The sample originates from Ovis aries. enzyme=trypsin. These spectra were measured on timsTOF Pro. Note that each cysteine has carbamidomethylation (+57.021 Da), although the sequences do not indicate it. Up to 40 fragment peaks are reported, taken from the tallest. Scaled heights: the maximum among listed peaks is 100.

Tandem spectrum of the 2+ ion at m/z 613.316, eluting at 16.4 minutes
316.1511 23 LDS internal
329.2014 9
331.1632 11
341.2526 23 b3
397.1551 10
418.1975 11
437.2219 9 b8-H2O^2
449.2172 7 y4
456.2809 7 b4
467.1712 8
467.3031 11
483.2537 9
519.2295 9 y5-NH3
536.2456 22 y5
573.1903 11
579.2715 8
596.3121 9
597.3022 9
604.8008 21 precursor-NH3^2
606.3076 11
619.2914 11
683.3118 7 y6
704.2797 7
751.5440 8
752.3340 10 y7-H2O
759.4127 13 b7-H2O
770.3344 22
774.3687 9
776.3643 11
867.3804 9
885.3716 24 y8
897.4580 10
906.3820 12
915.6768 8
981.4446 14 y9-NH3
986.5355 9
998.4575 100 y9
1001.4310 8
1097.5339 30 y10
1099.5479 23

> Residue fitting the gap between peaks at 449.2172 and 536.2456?
Measured gap 87.0284 versus residue mass 87.0320: a match to serine (S).

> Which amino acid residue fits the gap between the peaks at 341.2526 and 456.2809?
The two peaks differ by 115.0283; this matches aspartate (D), residue mass 115.0269.

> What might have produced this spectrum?
1) KVLDSFSNGMK | 99%